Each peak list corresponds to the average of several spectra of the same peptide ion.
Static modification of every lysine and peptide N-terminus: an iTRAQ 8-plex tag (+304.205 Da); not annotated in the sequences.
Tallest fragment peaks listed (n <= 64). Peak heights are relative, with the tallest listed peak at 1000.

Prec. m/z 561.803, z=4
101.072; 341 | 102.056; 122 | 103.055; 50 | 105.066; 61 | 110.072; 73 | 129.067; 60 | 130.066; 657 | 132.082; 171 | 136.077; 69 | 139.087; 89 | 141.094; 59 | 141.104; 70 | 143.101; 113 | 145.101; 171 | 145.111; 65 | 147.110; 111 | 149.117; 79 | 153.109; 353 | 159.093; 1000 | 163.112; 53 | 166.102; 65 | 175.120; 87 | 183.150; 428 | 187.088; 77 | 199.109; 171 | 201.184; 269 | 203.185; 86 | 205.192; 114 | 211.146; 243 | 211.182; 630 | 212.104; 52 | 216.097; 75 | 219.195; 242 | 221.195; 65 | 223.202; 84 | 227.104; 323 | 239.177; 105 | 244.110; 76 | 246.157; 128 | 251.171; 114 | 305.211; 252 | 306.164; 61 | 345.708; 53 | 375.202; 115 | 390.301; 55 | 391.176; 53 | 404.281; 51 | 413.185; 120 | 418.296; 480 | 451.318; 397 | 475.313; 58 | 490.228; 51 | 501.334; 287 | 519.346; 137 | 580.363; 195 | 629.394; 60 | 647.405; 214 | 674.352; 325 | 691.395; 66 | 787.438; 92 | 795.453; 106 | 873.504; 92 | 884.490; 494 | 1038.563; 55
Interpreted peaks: y(1) at 451.318, y(2) at 580.363, y(4) at 795.453, y(6) at 1038.563, b(1) at 418.296, b(2) at 519.346, b(3) at 647.405, b(5) at 873.504, y(3)-NH3 at 691.395, y(3)-H2O 2+ at 345.708, b(2)-H2O at 501.334, b(3)-H2O at 629.394, a(1) at 390.301, int(WFG) at 391.176, int(PEW) at 413.185, Imm-Q at 101.072, Imm-E at 102.056, Imm-W at 159.093, intact tag at 305.211
First choice: LTQPEWFGWSQEK
Estimated probability: 0.99
Mods: only the fixed ones; Chemical formula: C91[13C]14H154N24[15N]2O28; Backbone bonds with an ion: 8 of 12; From protein: Periplasmic oligopeptide-binding protein OppA (oppA, P23843); Taxon: Escherichia coli

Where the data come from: Organism of origin: Escherichia coli. The technique used to fragment the peptides was HCD.